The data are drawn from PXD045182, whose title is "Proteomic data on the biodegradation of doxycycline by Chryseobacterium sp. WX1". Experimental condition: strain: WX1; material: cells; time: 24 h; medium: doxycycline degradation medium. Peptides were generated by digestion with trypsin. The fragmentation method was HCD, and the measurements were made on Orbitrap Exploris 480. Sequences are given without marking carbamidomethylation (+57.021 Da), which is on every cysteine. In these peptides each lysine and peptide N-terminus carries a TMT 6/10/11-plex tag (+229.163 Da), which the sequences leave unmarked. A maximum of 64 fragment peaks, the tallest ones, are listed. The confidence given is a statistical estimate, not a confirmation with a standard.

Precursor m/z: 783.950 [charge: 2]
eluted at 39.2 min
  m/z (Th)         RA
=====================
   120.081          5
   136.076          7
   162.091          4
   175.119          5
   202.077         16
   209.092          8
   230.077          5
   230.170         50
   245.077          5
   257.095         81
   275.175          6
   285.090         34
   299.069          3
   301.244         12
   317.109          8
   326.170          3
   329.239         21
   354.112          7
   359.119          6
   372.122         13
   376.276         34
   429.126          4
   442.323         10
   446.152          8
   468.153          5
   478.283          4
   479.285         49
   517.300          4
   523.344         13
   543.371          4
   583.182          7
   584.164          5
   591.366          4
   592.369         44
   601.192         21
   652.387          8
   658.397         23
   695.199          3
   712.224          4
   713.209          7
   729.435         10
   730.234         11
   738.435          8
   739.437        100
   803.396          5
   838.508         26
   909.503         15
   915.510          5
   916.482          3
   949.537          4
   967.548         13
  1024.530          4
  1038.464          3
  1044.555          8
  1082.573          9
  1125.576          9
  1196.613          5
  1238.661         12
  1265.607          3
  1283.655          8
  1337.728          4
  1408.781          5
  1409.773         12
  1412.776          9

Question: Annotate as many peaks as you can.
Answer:
376.28 y1
523.34 y2
652.39 y3
909.50 y5
1024.53 y6
1125.58 y7
1238.66 y8
329.24 b1
442.32 b2
543.37 b3
658.40 b4
729.44 b5
915.51 b6
1044.56 b7
301.24 a1
120.08 imm(F)
230.17 intact tag

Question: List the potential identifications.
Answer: VITDAWEFK [99%]

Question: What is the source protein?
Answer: XRE family transcriptional regulator (EG352_14585, A0AAD0Z1A1, Chryseobacterium indologenes), residues 129 to 137; the same sequence is also encoded elsewhere (other genes: 2).

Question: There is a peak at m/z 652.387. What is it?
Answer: The m/z 652.387 peak is y3, meaning the last 3 residues (EFK), charge 1+.

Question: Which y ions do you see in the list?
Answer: y1, y2, y3, y5, y6, y7 and y8.